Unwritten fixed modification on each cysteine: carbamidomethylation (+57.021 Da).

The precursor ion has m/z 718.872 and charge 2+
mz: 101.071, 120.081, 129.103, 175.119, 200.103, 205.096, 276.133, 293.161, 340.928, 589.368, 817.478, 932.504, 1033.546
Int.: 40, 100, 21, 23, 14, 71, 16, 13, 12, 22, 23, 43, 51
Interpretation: FGAQTDEVTSLLR
Probability: 0.99
Elemental formula: C62H101N17O22
Matched intensity: 90%
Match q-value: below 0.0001
Order taken from the database: F1-G2, E7-V8, T9-L12
What each peak is: immonium Q 101.07 | immonium F 120.08 | y1 175.12 | int(AQ) 200.10 | b2 205.10 | b3 276.13 | y5 589.37 | y7 817.48 | y8 932.50 | y9 1033.55

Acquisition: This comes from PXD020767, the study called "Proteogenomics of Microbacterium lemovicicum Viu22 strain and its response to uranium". The sample was obtained from Microbacterium sp. LEw-1055. Sample details: strain: Viu22. Digestion of the proteins employed trypsin. Acquisition instrument: Q Exactive HF.